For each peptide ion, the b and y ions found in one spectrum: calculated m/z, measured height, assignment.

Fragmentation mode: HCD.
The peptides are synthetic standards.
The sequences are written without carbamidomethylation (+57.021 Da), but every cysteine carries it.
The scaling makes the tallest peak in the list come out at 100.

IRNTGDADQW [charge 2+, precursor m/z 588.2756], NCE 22
205.097 59 y1
270.192 4 b2
329.169 1 b6++
333.156 14 y2
364.688 1 b7++
384.235 3 b3
422.201 20 b8++
448.183 5 y3
485.283 6 b4
486.231 31 b9++
519.220 2 y4
542.305 4 b5
634.247 1 y5
657.331 14 b6
691.268 2 y6
728.369 25 b7
792.316 2 y7
843.396 45 b8
906.359 2 y8
971.454 100 b9
1062.460 1 y9

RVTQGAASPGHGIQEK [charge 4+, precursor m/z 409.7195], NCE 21
147.113 3 y1
243.145 13 b4++
256.177 13 b2
271.656 18 b5++
276.155 3 y2
289.156 4 y8+++
307.174 6 b6++
318.166 6 y9+++
341.845 3 y10+++
356.193 6 y6++
357.224 20 b3
365.524 2 y11+++
384.704 4 y7++
386.209 2 b8++
404.214 5 y3
433.230 100 y8++
434.735 1 b9++
476.746 68 y9++
485.283 10 b4
512.265 78 y10++
542.305 55 b5
547.783 23 y11++
574.320 9 y5
576.294 67 y12++
613.342 11 b6
684.379 3 b7
711.378 4 y6
768.400 5 y7
865.453 16 y8
952.485 2 y9

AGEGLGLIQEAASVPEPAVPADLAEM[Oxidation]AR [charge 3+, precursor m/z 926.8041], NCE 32
175.119 2 y1
258.108 3 b3
393.191 2 y3
428.214 4 b5
495.240 24 y9++
522.234 4 y4
544.774 2 y10++
593.271 6 y5
598.320 8 b7
628.819 14 y12++
706.355 9 y6
711.404 10 b8
741.867 4 y14++
821.382 8 y7
839.462 6 b9
892.419 6 y8
968.505 9 b10
989.472 100 y9
1039.542 9 b11
1088.541 7 y10
1110.579 9 b12
1159.578 3 y11
1197.611 4 b13
1256.630 20 y12
1296.679 4 b14
1385.673 3 y13
1482.726 17 y14

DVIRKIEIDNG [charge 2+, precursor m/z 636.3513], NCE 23
190.082 13 y2
215.103 13 b2
305.109 14 y3
328.187 2 b3
418.193 9 y4
427.758 3 b7++
484.300 21 b8++
529.304 7 y9++
541.814 100 b9++
547.236 8 y5
578.838 19 y10++
598.835 25 b10++
612.383 4 b5
660.320 2 y6
725.467 16 b6
788.415 2 y7
854.509 14 b7
967.594 14 b8
1082.620 9 b9

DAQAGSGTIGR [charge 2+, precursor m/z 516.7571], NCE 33
175.119 4 y1
187.071 27 b2
232.140 10 y2
295.666 1 y6++
315.130 28 b3
324.177 1 y7++
345.224 6 y3
359.696 1 y8++
386.167 8 b4
423.725 1 y9++
443.188 1 b5
446.272 6 y4
503.294 22 y5
530.221 1 b6
590.326 21 y6
647.347 100 y7
718.384 92 y8
846.443 9 y9

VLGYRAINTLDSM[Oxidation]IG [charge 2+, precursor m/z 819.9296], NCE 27
189.123 42 y2
213.160 46 b2
270.181 7 b3
336.159 34 y3
423.191 20 y4
494.782 27 b9++
538.218 8 y5
551.324 12 b10++
589.346 21 b5
603.811 3 y11++
608.838 54 b11++
651.302 9 y6
652.354 62 b12++
725.872 26 b13++
752.349 6 y7
773.467 77 b7
782.414 4 b14++
866.392 7 y8
887.510 50 b8
988.557 56 b9
1101.641 90 b10
1216.668 100 b11
1303.700 33 b12
1426.699 12 y13
1450.736 49 b13

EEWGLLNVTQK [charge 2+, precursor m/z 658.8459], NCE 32
147.113 11 y1
259.092 27 b2
275.171 12 y2
376.219 44 y3
445.172 4 b3
475.287 17 y4
502.193 11 b4
529.803 7 y9++
589.330 50 y5
615.277 3 b5
702.414 85 y6
728.361 1 b6
815.499 26 y7
872.520 100 y8
941.473 1 b8
1058.599 42 y9

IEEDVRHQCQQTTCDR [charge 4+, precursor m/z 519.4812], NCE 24
175.119 10 y1
243.134 30 b2
276.116 11 y4++
326.640 5 y5++
432.531 7 b10+++
450.177 39 y3
475.218 26 b11+++
487.203 14 b4
508.900 26 b12+++
530.240 51 y12+++
551.224 74 y4
584.264 8 b9++
611.597 60 y14+++
648.294 22 b10++
652.272 49 y5
654.611 100 y15+++
712.323 39 b11++
762.847 12 b12++
780.331 10 y6

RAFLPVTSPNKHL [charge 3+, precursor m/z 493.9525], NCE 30
132.102 11 y1
244.653 1 b4++
269.161 9 y2
293.179 20 b5++
304.679 11 y5++
342.713 3 b6++
348.195 7 y6++
375.214 10 b3
393.237 4 b7++
397.256 2 y3
398.719 5 y7++
448.253 1 y8++
488.298 100 b4
496.780 6 y9++
511.299 1 y4
608.352 24 y5
674.878 2 b12++
684.419 23 b6
695.383 12 y6
785.467 4 b7
796.431 26 y7
872.499 3 b8
895.500 3 y8
992.552 2 y9
1211.690 1 b11

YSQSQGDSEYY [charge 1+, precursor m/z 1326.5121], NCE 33
182.081 27 y1
251.103 68 b2
345.145 83 y2
379.161 92 b3
466.193 100 b4
474.187 6 y3
594.252 37 b5
651.273 24 b6
733.268 5 y6
766.300 33 b7
853.332 14 b8
861.326 12 y7
948.358 6 y8
982.375 16 b9